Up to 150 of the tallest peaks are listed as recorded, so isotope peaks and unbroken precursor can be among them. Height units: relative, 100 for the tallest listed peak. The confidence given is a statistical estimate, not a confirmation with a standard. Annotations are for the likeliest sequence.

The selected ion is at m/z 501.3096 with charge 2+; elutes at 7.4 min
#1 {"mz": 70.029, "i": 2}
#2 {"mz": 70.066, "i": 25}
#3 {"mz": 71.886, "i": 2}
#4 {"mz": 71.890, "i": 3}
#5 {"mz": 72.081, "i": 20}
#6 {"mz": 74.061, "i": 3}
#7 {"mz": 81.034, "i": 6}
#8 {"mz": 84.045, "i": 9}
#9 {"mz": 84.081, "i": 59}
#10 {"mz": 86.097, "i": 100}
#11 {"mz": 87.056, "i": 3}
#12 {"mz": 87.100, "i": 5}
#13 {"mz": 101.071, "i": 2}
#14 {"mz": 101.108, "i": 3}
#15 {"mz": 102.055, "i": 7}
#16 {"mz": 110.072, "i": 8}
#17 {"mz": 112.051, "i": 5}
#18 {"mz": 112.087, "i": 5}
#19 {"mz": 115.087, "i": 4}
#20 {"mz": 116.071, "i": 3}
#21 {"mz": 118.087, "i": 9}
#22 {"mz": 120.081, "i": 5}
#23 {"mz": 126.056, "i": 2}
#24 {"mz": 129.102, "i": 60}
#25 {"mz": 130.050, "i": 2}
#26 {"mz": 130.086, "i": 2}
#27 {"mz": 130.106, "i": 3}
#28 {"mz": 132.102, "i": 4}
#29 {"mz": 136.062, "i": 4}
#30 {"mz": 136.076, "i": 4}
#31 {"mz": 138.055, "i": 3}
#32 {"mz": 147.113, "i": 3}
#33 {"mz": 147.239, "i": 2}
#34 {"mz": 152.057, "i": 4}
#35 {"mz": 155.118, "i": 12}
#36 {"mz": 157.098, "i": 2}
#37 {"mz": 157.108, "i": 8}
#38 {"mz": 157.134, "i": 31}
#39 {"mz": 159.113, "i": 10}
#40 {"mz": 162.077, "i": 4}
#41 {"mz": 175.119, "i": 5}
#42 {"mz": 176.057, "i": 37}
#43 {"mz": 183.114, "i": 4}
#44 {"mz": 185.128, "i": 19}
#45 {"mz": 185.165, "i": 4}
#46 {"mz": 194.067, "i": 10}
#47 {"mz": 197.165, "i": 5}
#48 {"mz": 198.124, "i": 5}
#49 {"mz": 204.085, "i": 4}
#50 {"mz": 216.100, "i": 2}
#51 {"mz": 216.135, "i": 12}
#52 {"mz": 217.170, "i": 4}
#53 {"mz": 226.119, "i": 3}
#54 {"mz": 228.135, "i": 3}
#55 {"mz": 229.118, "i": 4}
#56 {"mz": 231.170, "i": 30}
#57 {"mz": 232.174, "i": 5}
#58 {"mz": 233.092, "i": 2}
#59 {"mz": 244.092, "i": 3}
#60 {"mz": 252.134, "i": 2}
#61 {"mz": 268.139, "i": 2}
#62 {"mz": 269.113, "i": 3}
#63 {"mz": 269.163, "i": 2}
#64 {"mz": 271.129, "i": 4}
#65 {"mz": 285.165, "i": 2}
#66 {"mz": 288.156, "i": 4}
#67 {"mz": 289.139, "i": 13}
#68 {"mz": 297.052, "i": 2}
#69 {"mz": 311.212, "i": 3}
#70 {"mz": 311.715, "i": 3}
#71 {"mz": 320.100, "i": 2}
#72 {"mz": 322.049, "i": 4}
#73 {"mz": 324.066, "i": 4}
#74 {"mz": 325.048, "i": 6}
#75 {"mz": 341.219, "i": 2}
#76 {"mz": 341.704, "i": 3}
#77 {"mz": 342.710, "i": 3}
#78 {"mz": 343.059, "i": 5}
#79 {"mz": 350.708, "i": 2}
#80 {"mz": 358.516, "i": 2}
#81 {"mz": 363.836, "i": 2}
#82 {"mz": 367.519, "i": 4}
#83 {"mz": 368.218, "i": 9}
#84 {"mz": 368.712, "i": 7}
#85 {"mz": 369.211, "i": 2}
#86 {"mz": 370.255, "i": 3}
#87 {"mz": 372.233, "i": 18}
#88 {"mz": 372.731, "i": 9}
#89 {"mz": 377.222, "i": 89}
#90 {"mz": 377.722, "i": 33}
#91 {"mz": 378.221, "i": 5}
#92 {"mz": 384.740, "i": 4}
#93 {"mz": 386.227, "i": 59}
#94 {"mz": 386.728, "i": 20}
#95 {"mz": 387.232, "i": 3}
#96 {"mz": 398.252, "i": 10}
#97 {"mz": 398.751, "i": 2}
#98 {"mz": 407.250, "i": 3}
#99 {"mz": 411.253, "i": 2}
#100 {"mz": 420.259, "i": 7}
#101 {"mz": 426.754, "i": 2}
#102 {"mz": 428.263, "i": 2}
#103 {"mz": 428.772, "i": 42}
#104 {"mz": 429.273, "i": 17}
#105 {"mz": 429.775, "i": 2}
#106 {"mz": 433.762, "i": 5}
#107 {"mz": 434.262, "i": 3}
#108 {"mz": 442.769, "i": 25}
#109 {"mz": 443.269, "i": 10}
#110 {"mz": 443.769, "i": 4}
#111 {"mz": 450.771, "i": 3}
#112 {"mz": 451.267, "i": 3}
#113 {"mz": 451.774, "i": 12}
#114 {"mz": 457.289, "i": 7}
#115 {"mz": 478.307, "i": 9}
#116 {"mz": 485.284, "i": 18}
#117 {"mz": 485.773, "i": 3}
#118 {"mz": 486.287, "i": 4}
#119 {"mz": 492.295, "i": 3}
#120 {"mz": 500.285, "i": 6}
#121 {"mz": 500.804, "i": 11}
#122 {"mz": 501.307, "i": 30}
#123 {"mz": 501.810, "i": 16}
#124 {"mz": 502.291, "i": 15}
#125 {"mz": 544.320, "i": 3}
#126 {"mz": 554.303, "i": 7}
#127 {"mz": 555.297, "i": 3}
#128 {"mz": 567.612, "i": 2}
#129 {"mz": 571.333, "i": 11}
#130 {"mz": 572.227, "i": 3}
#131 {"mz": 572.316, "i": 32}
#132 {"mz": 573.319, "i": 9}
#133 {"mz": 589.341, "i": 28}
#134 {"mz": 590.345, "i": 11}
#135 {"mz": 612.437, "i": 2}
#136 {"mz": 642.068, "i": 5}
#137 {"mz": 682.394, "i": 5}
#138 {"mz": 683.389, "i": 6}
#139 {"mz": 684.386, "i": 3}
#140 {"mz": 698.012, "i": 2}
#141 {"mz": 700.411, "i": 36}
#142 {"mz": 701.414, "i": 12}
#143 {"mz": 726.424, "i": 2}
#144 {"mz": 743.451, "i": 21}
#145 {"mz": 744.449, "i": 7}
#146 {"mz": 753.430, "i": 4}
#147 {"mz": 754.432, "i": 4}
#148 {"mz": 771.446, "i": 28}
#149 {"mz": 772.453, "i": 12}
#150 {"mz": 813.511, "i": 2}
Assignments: 72.081 V immonium, 84.045 Q-NH3 immonium, 84.081 K-NH3 immonium, 86.097 L/I immonium, 87.100 L/I immonium+i, 101.071 Q immonium, 101.108 K immonium, 112.087 R-NH3 immonium, 118.087 y1, 157.134 int. AL-CO, 185.128 int. AL, 198.124 int. SK-H2O, 216.100 int. QS, 216.135 int. SK, 231.170 y2, 232.174 y2+i, 268.139 b2-NH3, 285.165 b2, 288.156 int. SIS, 341.704 b6-H2O(2+), 350.708 b6(2+), 377.222 b7-H2O(2+), 377.722 b7-H2O(2+)+i, 378.221 b7-H2O(2+)+2i, 386.227 b7(2+), 386.728 b7(2+)+i, 387.232 b7(2+)+2i, 433.762 b8-H2O(2+), 434.262 b8-H2O(2+)+i, 442.769 b8(2+), 443.269 b8(2+)+i, 443.769 b8(2+)+2i, 457.289 a4, 485.284 b4, 486.287 b4+i, 501.307 precursor(2+), 501.810 precursor(2+)+i, 544.320 a5, 554.303 b5-H2O, 572.316 b5, 573.319 b5+i, 682.394 b6-H2O, 683.389 b6-NH3, 684.386 b6-NH3+i, 700.411 b6, 701.414 b6+i, 743.451 a7, 744.449 a7+i, 753.430 b7-H2O, 754.432 b7-H2O+i, 771.446 b7, 772.453 b7+i
Candidates:
#1 RQSISKALV | 90%
Modifications: none
Chemical formula: C43H80N14O13
Calculated mass: 1000.6029 Da
Backbone bonds with an ion: 6 of 8
Protein's organism: Homo sapiens
Order not fixed by the main ion series: R1-Q2, S3-I4

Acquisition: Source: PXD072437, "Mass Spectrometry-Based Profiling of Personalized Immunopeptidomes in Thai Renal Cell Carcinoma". This one is from Homo sapiens. Sample conditions: material: kidney tumour tissue; clinical group: renal cell carcinoma; extract: HLA class I immunopeptides (W6/32 immunoprecipitation); fraction: 1. Digestion protocol: none (no protease). The measurements were made on Q Exactive HF.